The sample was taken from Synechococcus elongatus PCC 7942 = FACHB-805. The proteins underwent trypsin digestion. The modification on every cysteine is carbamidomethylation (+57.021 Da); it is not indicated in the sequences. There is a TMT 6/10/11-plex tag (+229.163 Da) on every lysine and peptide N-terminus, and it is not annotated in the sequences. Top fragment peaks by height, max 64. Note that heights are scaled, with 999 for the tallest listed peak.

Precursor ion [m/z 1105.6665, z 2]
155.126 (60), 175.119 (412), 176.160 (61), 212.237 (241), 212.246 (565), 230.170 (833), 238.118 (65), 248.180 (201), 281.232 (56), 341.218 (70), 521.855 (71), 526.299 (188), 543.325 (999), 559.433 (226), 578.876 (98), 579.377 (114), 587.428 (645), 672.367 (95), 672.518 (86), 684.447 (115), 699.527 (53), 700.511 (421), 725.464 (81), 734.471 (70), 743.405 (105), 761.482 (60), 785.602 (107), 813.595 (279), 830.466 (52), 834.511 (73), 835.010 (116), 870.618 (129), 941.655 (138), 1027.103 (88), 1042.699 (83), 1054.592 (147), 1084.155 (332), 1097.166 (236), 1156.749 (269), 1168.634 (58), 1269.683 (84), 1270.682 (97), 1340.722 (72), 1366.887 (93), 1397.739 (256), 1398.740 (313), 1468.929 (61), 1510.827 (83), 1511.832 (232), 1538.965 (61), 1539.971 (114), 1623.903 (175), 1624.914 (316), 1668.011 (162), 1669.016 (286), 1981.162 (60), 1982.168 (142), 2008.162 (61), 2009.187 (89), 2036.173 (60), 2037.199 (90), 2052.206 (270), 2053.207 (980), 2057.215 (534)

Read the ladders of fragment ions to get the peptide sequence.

Since the precursor at m/z 1105.6665 has charge 2+, its neutral mass is 2209.318 Da.

For the y series, read from the C-terminus and start from water plus a proton (19.018):
y1 175.119: +156.101 = R
y? 543.325: +368.206 = an open gap
y? 672.367: +129.042 = E
y? 743.405: +71.038 = A
y? 1054.592: +311.187 = an open gap
y? 1168.634: +114.042 = N
y? 1269.683: +101.049 = T
y? 1340.722: +71.039 = A
y? 1397.739: +57.017 = G
y? 1510.827: +113.088 = L/I
y? 1623.903: +113.076 = L/I
Spacing between the final y ion and MH+: 586.42 = K(+229.16) with the terminal +229.16

In the b series, reading runs from the N-terminus and begins at a proton (1.007):
b1 587.428: +586.421 = K(+229.16) with the terminal +229.16
b2 700.511: +113.083 = L/I
b3 813.595: +113.084 = L/I
b4 870.618: +57.023 = G
b5 941.655: +71.037 = A
b6 1042.699: +101.044 = T
b7 1156.749: +114.050 = N
b9 1366.887: +210.138 = a gap consistent with L/I + P
b11 1538.965: +172.078 = a gap consistent with A + T
b12 1668.011: +129.046 = E

b 1366.887 plus y 743.405 differs from the neutral mass plus two protons by 101.04 = T

Together the steps give KLLGATN[210.138]TAE[368.206]R, with each open stretch written as its mass. L = Leu or Ile.

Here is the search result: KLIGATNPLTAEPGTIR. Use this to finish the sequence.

Gap 210.138 -> PL (210.137)
Gap 368.206 -> PGTI (368.206)
Calculated mass 2209.320 Da; observed 2209.318 Da.

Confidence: 99%
Ion assignments:
y5: 543.33
cleaved tag: 230.17
b1: 587.43
b2: 700.51
y1: 175.12
y16 13C: 1624.91
y14 13C: 1398.74
b12 13C: 1669.02
b3: 813.60
b7: 1156.75
y14: 1397.74
prec-NH3++: 1097.17
a1: 559.43
y5-NH3: 526.30
y16: 1623.90
b12: 1668.01
y10: 1054.59
b5: 941.66
b4: 870.62
b12++ 13C: 835.01
a3: 785.60
y7: 743.41
y12 13C: 1270.68
y6: 672.37
b9: 1366.89
a2: 672.52
y12: 1269.68
b6: 1042.70
y15: 1510.83
b10-H2O++: 725.46
b12++: 834.51
y13: 1340.72
b10++: 734.47
b11: 1538.97
b11-NH3++: 761.48
y11: 1168.63